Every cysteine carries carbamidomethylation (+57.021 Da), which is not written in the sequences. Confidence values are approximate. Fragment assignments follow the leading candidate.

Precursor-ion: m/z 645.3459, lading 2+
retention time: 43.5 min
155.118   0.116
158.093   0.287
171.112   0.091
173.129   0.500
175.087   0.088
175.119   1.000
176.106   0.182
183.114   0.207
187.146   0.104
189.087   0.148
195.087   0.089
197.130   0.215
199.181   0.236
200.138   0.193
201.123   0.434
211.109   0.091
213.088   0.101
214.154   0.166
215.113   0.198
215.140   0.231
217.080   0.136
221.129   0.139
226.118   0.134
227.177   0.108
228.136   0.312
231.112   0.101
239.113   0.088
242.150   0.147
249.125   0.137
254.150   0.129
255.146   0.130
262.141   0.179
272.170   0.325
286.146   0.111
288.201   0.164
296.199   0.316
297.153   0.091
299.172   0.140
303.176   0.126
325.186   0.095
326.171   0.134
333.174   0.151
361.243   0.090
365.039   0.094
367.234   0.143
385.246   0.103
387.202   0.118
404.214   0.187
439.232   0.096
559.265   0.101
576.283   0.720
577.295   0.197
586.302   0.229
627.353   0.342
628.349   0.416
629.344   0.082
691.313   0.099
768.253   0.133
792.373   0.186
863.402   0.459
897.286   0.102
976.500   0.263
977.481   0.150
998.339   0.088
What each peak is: y1 +R 175.119, y3 +TY 439.232, y4 +H 576.283, y5 +D 691.313, y6 +T 792.373, y7 +A 863.402, y8 +I 976.500, b2 +LS 201.123, y1-NH3 158.093, y4-NH3 559.265, b2-H2O 183.114, b3-H2O 296.199, a2 173.129, int. SIIA 385.246
Possible identities:
#1 LSIIATDHTYR - confident, 99%
Molecular formula: C57H92N16O18
Mass error: -0.2 ppm
Intensity explained: 38%
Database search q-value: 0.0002
Source protein: Collagen alpha-1(VI) chain (COL6A1, P12109)
Location: 200-210

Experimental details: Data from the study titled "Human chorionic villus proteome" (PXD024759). The sample derives from Homo sapiens. Experimental condition: material: chorionic villus. The digesting enzyme was trypsin. MS/MS acquired on Q Exactive.